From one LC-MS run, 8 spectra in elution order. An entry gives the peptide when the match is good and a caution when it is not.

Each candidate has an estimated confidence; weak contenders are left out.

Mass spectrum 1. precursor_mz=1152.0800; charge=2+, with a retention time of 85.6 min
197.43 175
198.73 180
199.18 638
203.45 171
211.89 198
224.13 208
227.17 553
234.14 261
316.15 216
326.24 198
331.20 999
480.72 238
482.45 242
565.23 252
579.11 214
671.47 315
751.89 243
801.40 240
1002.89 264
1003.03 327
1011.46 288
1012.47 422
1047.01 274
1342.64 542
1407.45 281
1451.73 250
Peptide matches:
1. IIVDTYGGAAPHGGGAFSGKDPSK as its M+1 isotope (60%)
Peak assignments: y3 at 331.20; a2 at 199.18; b2 at 227.17; y2 at 234.14; b8-H2O at 801.40; internal VDT at 316.15; b3 at 326.24

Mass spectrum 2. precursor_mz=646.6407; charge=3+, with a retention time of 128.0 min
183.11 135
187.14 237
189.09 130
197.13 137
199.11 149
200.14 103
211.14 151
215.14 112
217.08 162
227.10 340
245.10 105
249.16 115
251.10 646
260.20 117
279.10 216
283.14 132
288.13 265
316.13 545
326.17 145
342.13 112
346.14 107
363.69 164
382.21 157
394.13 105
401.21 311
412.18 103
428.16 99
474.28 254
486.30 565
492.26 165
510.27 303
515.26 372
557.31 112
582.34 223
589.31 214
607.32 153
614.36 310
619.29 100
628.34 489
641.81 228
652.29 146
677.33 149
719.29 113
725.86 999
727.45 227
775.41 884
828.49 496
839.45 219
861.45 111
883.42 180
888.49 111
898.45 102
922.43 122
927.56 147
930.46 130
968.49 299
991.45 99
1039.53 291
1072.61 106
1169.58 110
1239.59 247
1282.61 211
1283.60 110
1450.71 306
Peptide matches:
1. DYDPEVESNIFINPER as its M+1 isotope (90%)
Calculated monoisotopic mass: 1935.8850 Da; Order not shown by the fragments: D1-Y2, P4-V6, E7-N9, P14-R16
Peak assignments: y6 at 775.41; a2 at 251.10; y5 at 628.34; y4 at 515.26; y3 at 401.21; b2 at 279.10; internal PEV at 326.17; b6 at 719.29; internal DPE at 342.13; y7 at 888.49; b3 at 394.13

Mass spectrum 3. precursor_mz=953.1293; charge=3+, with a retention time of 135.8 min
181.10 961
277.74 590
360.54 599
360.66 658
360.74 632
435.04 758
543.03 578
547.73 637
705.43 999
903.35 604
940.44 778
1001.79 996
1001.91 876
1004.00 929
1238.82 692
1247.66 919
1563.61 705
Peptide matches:
1. M[Oxidation]PSAVGYQPTLSTEMGELQDRITSTK as its M+1 isotope (55%)
Peak assignments: y6 at 705.43; b2-CH4SO at 181.10; y18^2+ at 1004.00; y11 at 1247.66

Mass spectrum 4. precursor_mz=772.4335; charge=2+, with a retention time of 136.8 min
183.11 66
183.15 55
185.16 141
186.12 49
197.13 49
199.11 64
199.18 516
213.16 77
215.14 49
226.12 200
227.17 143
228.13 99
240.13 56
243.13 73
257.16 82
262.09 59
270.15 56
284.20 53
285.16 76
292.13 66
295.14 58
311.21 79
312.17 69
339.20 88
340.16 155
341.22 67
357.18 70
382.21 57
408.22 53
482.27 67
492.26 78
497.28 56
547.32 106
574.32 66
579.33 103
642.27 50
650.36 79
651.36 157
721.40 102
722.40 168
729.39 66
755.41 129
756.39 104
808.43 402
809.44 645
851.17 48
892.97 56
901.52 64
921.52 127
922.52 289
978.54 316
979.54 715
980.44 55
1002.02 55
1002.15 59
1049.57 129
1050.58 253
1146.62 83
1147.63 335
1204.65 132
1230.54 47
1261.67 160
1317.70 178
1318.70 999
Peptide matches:
1. IIGGGPAGLSAAYQLR (99%)
Calculated monoisotopic mass: 1542.8518 Da; Specificity: one end was not made by the enzyme; Order not shown by the fragments: Y13-R16
Peak assignments: a2 at 199.18; y7 at 808.43; y9 at 978.54; internal GPA at 226.12; y14 at 1317.70; b2 at 227.17; y10 at 1049.57; y8 at 921.52; y4 at 579.33; y6 at 721.40; internal IGG at 228.13; internal PAGL at 339.20; y11 at 1146.62; y5 at 650.36; internal IGGG at 285.16; b4 at 341.22; b3 at 284.20

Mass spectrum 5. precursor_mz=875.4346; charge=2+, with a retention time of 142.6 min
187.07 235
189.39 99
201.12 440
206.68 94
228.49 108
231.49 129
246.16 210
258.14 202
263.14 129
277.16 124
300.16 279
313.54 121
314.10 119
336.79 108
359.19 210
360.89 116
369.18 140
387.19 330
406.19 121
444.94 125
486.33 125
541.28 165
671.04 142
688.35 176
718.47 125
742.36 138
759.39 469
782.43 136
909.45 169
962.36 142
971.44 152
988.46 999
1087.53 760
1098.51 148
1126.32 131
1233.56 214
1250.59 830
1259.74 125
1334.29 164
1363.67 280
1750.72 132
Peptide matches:
1. SLGEIYVNDAFGTAHR (99%)
Calculated monoisotopic mass: 1748.8482 Da; Specificity: one end was not made by the enzyme; Order not shown by the fragments: S1-L2, N8-D9, G12-R16
Peak assignments: y9 at 988.46; y11 at 1250.59; y10 at 1087.53; y7 at 759.39; b2 at 201.12; b4 at 387.19; y12 at 1363.67; internal LGE at 300.16; internal GE at 187.07; y11-NH3 at 1233.56; a4 at 359.19; b3 at 258.14; y6 at 688.35; y5 at 541.28; y9-NH3 at 971.44; b4-H2O at 369.18; y7-NH3 at 742.36; internal YV at 263.14; internal IY at 277.16

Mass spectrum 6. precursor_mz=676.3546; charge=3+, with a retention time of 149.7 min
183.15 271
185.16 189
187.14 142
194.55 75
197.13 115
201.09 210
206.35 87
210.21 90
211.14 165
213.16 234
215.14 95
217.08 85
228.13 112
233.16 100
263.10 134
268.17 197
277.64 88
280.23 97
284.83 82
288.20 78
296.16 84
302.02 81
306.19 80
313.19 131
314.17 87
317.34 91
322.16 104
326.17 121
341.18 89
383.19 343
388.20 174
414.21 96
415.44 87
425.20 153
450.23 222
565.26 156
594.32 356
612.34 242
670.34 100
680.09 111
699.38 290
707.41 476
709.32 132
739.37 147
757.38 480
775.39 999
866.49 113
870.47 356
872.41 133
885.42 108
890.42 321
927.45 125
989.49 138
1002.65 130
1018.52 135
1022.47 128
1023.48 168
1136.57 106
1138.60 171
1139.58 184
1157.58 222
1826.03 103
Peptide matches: unidentified

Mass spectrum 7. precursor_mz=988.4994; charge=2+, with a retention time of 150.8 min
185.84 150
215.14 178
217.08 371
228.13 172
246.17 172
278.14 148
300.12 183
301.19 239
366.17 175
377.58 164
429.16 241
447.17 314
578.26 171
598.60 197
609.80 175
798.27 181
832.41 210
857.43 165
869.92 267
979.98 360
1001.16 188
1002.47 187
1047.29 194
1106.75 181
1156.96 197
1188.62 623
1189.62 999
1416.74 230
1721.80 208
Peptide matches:
1. TDTEINLPFITATQ[Deamidated]EGPK (65%)
2. TDTEIN[Deamidated]LPFITATQEGPK (20%)
Peak assignments (best match): y11 at 1189.62; b2 at 217.08; p-NH3^2+ at 979.98; b4 at 447.17; b4-H2O at 429.16; y3 at 301.19; y13 at 1416.74; y8 at 832.41; b3-H2O at 300.12; internal IT at 215.14; internal IN at 228.13

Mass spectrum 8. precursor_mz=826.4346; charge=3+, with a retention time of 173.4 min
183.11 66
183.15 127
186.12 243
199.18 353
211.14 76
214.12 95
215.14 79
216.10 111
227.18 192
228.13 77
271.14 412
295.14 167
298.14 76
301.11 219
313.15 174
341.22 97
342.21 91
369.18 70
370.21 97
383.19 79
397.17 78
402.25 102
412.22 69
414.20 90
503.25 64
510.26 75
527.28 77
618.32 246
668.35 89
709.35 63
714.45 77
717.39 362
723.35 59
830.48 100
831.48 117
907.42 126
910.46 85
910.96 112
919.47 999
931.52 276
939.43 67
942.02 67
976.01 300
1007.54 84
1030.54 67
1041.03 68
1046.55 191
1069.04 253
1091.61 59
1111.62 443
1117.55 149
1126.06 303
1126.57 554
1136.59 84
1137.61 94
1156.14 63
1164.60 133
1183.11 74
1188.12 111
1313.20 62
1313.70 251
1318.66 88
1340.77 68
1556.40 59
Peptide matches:
1. LLNGEIPIYEPGLDTIVSENLR + a sodium ion in place of a proton (+21.982 Da) (site open) (90%)
Peak assignments: y16^2+ at 919.47; y20^2+ 13C at 1126.57; y6 at 717.39; a2 at 199.18; y20^2+ at 1126.06; y17^2+ at 976.01; y8 at 931.52; y19^2+ at 1069.04; y12 at 1313.70; y5 at 618.32; internal NGE at 301.11; b2 at 227.18; y9 at 1046.55; y20-NH3^2+ at 1117.55; b10 at 1164.60; internal IP-CO at 183.15; y16-NH3^2+ at 910.96; y3 at 402.25; y7 at 830.48; b3 at 341.22; internal LNGE at 414.20; b12 at 1318.66; y16-H2O^2+ at 910.46; a10 at 1136.59; internal PGLD at 383.19; internal TI at 215.14; b5 at 527.28; internal LN at 228.13; internal IP at 211.14; b5-NH3 at 510.26

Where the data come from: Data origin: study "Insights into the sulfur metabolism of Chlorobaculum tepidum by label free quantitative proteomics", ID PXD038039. The sample material stems from Chlorobaculum tepidum TLS. Sample conditions: material: whole cell lysate; time: 40 hours post incubation. The digestion used trypsin. Fragmentation mode: HCD.